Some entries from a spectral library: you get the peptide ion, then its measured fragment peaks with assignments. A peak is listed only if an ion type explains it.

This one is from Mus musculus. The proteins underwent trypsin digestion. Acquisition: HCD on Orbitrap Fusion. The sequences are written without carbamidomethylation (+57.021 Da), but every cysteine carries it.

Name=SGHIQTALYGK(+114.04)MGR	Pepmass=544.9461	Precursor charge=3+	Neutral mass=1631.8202
101.0704 -- 18 <Imm-Q>; 110.0713 -- 27 <Imm-H>; 136.0757 -- 60 <Imm-Y>; 175.1188 -- 15 <y1>; 232.1391 -- 12 <y2>; 282.1201 -- 12 <b3>; 339.1735 -- 11 <b7-18(2+)>; 363.1784 -- 21 <y3>; 395.2065 -- 13 <b4>; 413.2054 -- 9 <y6(2+)>;
523.2621 -- 15 <b5>; 605.3231 -- 19 <y4>; 606.3049 -- 15 <b6-18>; 624.3116 -- 19 <b6>; 662.3403 -- 100 <y5>; 677.3357 -- 24 <b7-18>; 695.3490 -- 47 <b7>; 808.4313 -- 31 <b8>; 825.4045 -- 89 <y6>; 938.4918 -- 25 <y7>
END
Match probability: 0.99

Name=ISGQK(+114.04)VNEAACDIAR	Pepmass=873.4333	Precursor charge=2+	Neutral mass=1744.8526
101.0705 -- 3 <Imm-Q>; 173.1275 -- 3 <a2>; 175.1187 -- 8 <y1>; 201.1230 -- 4 <b2>; 246.1557 -- 7 <y2>; 273.1187 -- 5 <internal-SGQ>; 342.2135 -- 9 <y3-17>; 359.2386 -- 12 <y3>; 386.2019 -- 6 <b4>; 428.2224 -- 12 <internal-GQK(+114.04)>;
474.2679 -- 6 <y4>; 515.2573 -- 7 <internal-SGQK(+114.04)>; 527.2906 -- 3 <internal-GQK(+114.04)V>; 628.3390 -- 7 <b5>; 634.3011 -- 13 <y5>; 705.3344 -- 23 <y6>; 727.4054 -- 6 <b6>; 735.8533 -- 5 <y12-18(2+)>; 736.3535 -- 6 <y12-17(2+)>; 776.3724 -- 33 <y7>;
816.9026 -- 8 <y14(2+)>; 905.4202 -- 26 <y8>; 1002.4257 -- 6 <y9-17>; 1019.4560 -- 100 <y9>; 1101.4974 -- 4 <y10-17>; 1118.5233 -- 75 <y10>; 1360.6628 -- 24 <y11>; 1488.7318 -- 3 <y12>; 1545.7496 -- 4 <y13>
END
Match probability: 0.99

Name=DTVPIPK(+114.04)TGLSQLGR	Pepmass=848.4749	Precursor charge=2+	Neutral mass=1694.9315
101.0694 -- 1 <Imm-Q>; 183.1491 -- 14 <internal-PI-28>; 189.0885 -- 3 <a2>; 211.1427 -- 7 <internal-PI>; 217.0820 -- 6 <b2>; 298.1397 -- 11 <b3-18>; 316.1475 -- 5 <b3>; 413.2041 -- 7 <b4>; 577.3279 -- 3 <y10-17(2+)>; 585.8330 -- 100 <y10(2+)>;
690.9037 -- 5 <y12(2+)>; 730.4188 -- 8 <y7>; 831.4708 -- 21 <y8>; 1073.6023 -- 7 <y9>; 1153.6460 -- 5 <y10-17>; 1170.6589 -- 74 <y10>; 1283.7344 -- 4 <y11>; 1380.7911 -- 36 <y12>
END
Match probability: 0.99

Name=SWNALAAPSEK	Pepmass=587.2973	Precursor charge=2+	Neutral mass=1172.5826
129.1022 -- 27 <y1-18>; 130.0853 -- 10 <y1-17>; 147.1126 -- 22 <y1>; 159.0908 -- 11 <Imm-W>; 185.1274 -- 8 <internal-AL>; 186.0869 -- 7 <internal-NA>; 246.1231 -- 74 <a2>; 258.1442 -- 6 <y2-18>; 274.1182 -- 51 <b2>; 296.1231 -- 10 <internal-PSE-18>;
299.1706 -- 8 <internal-NAL>; 314.1318 -- 6 <internal-PSE>; 363.1884 -- 6 <y3>; 370.2058 -- 11 <internal-NALA>; 388.1599 -- 17 <b3>; 442.2343 -- 14 <y4-18>; 459.1967 -- 13 <b4>; 460.2408 -- 100 <y4>; 531.2767 -- 32 <y5>; 602.3144 -- 54 <y6>;
715.3983 -- 37 <y7>; 786.4431 -- 30 <y8>; 900.4796 -- 56 <y9>
END
Match probability: 0.99

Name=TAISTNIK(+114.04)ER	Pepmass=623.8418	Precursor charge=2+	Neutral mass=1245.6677
145.0968 -- 18 <a2>; 173.0920 -- 30 <b2>; 173.1272 -- 4 <internal-IS-28>; 175.1181 -- 9 <y1>; 201.1231 -- 4 <internal-IS>; 286.1757 -- 5 <b3>; 304.1588 -- 4 <y2>; 529.2891 -- 4 <y8-17(2+)>; 546.3036 -- 13 <y3>; 642.3497 -- 3 <y4-17>;
659.3796 -- 10 <y4>; 773.4276 -- 17 <y5>; 857.4579 -- 3 <y6-17>; 874.4745 -- 30 <y6>; 943.4904 -- 5 <y7-18>; 944.4770 -- 6 <y7-17>; 961.5063 -- 100 <y7>; 1074.5879 -- 25 <y8>
END
Match probability: 0.99

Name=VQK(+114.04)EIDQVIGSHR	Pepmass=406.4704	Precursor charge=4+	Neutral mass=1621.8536
110.0713 -- 7 <Imm-H>; 175.1189 -- 24 <y1>; 200.1395 -- 6 <a2>; 211.1073 -- 7 <b2-17>; 228.1341 -- 11 <b2>; 228.6196 -- 4 <y4(2+)>; 229.1171 -- 2 <internal-ID>; 244.0926 -- 19 <internal-DQ>; 285.1612 -- 7 <y5(2+)>; 295.1522 -- 5 <y2-17>;
312.1780 -- 6 <y2>; 343.1616 -- 4 <internal-DQV>; 354.1756 -- 5 <internal-K(+114.04)E-18>; 372.1870 -- 6 <internal-K(+114.04)E>; 389.7200 -- 4 <y7-18(2+)>; 390.2097 -- 5 <y7-17(2+)>; 399.2081 -- 9 <y3>; 438.2181 -- 5 <y4-18>; 439.2030 -- 8 <y4-17>; 456.2313 -- 100 <y4>;
470.2694 -- 4 <b3>; 485.2711 -- 5 <internal-K(+114.04)EI>; 552.2874 -- 5 <y5-17>; 569.3156 -- 74 <y5>; 599.3188 -- 4 <b4>; 600.3023 -- 5 <internal-K(+114.04)EID>; 668.3844 -- 18 <y6>; 779.4130 -- 5 <y7-17>; 796.4399 -- 3 <y7>; 827.4315 -- 3 <b6>;
911.4728 -- 4 <y8>
END
Match probability: 0.99